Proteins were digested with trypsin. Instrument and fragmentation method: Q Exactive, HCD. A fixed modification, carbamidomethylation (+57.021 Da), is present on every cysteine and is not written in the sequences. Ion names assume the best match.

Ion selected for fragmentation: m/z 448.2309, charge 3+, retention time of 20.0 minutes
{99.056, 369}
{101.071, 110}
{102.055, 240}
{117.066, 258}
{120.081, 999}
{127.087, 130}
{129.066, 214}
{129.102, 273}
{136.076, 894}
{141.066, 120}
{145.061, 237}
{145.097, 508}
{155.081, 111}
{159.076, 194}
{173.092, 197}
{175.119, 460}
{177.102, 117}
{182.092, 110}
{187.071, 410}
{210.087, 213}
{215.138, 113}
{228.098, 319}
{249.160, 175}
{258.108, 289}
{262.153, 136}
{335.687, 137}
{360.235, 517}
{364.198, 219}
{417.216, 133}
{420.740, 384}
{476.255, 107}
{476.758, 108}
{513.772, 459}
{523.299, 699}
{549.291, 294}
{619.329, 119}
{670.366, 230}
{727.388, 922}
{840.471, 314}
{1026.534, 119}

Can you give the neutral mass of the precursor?
Mass (neutral) 1341.671 Da, computed as (m/z − 1.00728) × 3.

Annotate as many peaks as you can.
101.071 = internal AG-CO, 102.055 = imm E, 117.066 = a2+, 120.081 = imm F, 129.066 = internal AG, 136.076 = imm Y, 145.061 = b2+, 145.097 = internal TA-CO, 155.081 = internal TA-H2O, 159.076 = internal GE-CO, 173.092 = internal TA, 175.119 = y1+, 187.071 = internal GE, 228.098 = b3-H2O+, 258.108 = internal AGE, 262.153 = y4++, 335.687 = y5++, 360.235 = y3+, 364.198 = y6++, 420.740 = y7++, 476.255 = y8-H2O++, 476.758 = y8-H2O++ isotope, 513.772 = y9++, 523.299 = y4+, 549.291 = y10++, 670.366 = y5+, 727.388 = y6+, 840.471 = y7+, 1026.534 = y9+

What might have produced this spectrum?
#1 GSTAGELGFYGKR (firm, 99%)

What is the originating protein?
Aminotransferase class V (TEPIRE1_1470, F4LUX8, Tepidanaerobacter acetatoxydans), residues 157 to 169.

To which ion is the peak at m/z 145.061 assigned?
mz=145.061; ion=b2+; description=the first 2 residues (GS), charge 1+

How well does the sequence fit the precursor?
From the calculated m/z, 448.2298, an error of +2.3 ppm follows.

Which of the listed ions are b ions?
b2.